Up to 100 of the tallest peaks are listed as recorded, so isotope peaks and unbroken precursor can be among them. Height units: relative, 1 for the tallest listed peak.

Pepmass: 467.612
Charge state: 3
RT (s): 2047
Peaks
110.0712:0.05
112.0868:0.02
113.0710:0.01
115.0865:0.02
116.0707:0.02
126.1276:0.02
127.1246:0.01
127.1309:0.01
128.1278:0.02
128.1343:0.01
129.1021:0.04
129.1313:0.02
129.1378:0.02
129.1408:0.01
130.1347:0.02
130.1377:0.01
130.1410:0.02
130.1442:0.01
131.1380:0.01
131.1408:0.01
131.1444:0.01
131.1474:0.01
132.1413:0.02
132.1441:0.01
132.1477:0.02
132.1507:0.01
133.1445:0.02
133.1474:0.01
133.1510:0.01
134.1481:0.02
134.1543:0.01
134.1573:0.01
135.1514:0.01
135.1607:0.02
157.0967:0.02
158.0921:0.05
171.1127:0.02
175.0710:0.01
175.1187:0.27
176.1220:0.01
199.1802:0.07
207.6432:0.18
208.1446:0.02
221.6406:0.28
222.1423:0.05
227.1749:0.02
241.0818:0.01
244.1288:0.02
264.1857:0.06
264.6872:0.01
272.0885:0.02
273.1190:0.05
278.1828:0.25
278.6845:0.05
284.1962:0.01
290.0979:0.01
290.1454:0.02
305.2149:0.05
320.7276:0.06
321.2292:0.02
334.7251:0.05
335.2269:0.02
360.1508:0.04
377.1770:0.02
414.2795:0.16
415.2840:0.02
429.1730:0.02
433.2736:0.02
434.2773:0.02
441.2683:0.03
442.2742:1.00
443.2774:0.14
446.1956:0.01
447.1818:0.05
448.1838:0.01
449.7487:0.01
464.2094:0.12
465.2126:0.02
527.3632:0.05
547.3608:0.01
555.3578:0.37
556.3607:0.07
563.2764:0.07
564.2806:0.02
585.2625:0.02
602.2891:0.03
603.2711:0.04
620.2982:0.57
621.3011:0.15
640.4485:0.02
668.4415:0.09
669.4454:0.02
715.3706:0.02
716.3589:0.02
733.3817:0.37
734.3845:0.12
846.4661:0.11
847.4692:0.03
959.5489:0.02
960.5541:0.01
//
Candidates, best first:
#1 (+304.21)-HLLIGVSSDR 99%
Modified residues: a TMTpro tag on the N-terminus
Molecular formula: C55[13C]7H106N16[15N]2O18
Calculated mass: 1399.8108 Da
Backbone bonds with an ion: 9 of 9
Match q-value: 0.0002
Protein match: ATP synthase F(1) complex subunit gamma, mitochondrial (ATP5F1C, P36542)
Neutral mass: 1399.814 Da
Identified fragments: 110.0712 is imm(H); 112.0868 is imm(R-NH3); 126.1276 is reporter; 127.1246 is reporter; 127.1309 is reporter; 128.1278 is reporter; 128.1343 is reporter; 129.1021 is int(GV-CO); 129.1313 is reporter; 129.1378 is reporter; 129.1408 is reporter; 130.1347 is reporter; 130.1377 is reporter; 130.1410 is reporter; 130.1442 is reporter; 131.1380 is reporter; 131.1408 is reporter; 131.1444 is reporter; 131.1474 is reporter; 132.1413 is reporter; 132.1441 is reporter; 132.1477 is reporter; 132.1507 is reporter; 133.1445 is reporter; 133.1474 is reporter; 133.1510 is reporter; 134.1481 is reporter; 134.1543 is reporter; 134.1573 is reporter; 135.1514 is reporter; 135.1607 is reporter; 157.0967 is int(GV); 158.0921 is y1-NH3; 171.1127 is int(IG); 175.0710 is int(SS); 175.1187 is y1; 176.1220 is y1 13C; 199.1802 is int(LL-CO); 221.6406 is b1^2+; 222.1423 is b1^2+ 13C; 227.1749 is int(LL); 244.1288 is int(GVS); 272.0885 is int(SSD-H2O); 273.1190 is y2-NH3; 278.1828 is b2^2+; 278.6845 is b2^2+ 13C; 284.1962 is int(LIG); 290.0979 is int(SSD); 290.1454 is y2; 305.2149 is cleaved tag; 334.7251 is b3^2+; 335.2269 is b3^2+ 13C; 360.1508 is y3-NH3; 377.1770 is y3; 414.2795 is a1; 415.2840 is a1 13C; 442.2742 is b1; 443.2774 is b1 13C; 446.1956 is y4-H2O; 447.1818 is y4-NH3; 448.1838 is y4-NH3 13C; 464.2094 is y4; 465.2126 is y4 13C; 527.3632 is a2; 555.3578 is b2; 556.3607 is b2 13C; 563.2764 is y5; 564.2806 is y5 13C; 602.2891 is y6-H2O; 603.2711 is y6-NH3; 620.2982 is y6; 621.3011 is y6 13C; 640.4485 is a3; 668.4415 is b3; 669.4454 is b3 13C; 715.3706 is y7-H2O; 716.3589 is y7-NH3; 733.3817 is y7; 734.3845 is y7 13C; 846.4661 is y8; 847.4692 is y8 13C; 959.5489 is y9; 960.5541 is y9 13C

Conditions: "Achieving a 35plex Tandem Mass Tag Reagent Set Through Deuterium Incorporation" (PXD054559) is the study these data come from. The analysed material came from Homo sapiens. The sample: material: cells. enzyme=trypsin. Method used for fragmentation: HCD.